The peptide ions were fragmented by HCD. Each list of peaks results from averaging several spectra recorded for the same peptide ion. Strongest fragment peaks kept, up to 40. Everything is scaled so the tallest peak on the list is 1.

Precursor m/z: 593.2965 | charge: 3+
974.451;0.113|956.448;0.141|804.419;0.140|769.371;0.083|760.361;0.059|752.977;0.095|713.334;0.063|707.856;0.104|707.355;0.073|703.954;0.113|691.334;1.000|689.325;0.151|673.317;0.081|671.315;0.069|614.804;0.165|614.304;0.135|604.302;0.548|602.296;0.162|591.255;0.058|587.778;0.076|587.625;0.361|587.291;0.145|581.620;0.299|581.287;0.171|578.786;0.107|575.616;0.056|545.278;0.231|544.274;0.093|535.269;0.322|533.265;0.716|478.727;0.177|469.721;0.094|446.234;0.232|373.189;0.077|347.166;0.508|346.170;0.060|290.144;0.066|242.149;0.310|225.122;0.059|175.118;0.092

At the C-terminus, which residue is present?
R (arginine).

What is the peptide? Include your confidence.
IQMTQSPSTLSASVGDR
Reliability: 99%

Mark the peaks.
m/z 175.118: y1
m/z 225.122: b2-NH3
m/z 242.149: b2
m/z 290.144: y2
m/z 346.170: y7(2+)
m/z 347.166: y3
m/z 373.189: b3
m/z 446.234: y4
m/z 533.265: y5
m/z 545.278: y11(2+)
m/z 587.291: precursor-H2O(3+)
m/z 602.296: b5
m/z 604.302: y6
m/z 671.315: b6-H2O
m/z 673.317: y7-H2O
m/z 689.325: b6
m/z 691.334: y7
m/z 804.419: y8
m/z 956.448: b9-H2O
m/z 974.451: b9